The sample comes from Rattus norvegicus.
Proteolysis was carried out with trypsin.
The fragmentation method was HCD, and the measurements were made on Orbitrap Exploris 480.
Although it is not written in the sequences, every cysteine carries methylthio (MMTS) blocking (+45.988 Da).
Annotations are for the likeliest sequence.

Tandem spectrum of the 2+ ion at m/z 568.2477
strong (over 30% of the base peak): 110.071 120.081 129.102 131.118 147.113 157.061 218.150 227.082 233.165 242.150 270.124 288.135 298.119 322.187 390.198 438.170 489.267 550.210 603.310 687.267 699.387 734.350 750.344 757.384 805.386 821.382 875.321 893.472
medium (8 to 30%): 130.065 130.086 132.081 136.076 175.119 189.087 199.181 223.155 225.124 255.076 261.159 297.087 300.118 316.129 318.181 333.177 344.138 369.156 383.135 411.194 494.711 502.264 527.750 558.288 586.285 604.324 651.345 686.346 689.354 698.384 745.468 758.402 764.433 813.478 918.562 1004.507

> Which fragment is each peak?
175.119 y1+ +R | 550.210 y4+ +PCE | 687.267 y5+ +H | 344.138 y5++ | 875.321 y7+ +GM | 438.170 y7++ | 494.711 y8++ +L | 261.159 b2+ +FL | 318.181 b3+ +G | 586.285 b5+ +MH | 233.165 a2+ | 558.288 a5+ | 110.071 imm H | 120.081 imm F

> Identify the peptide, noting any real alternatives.
  FLGMHPCER, probability 99%

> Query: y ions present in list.
y1, y4, y5, y7 and y8.

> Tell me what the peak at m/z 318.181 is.
m/z 318.181 is labelled b3+, which refers to the first 3 residues (FLG), charge 1+.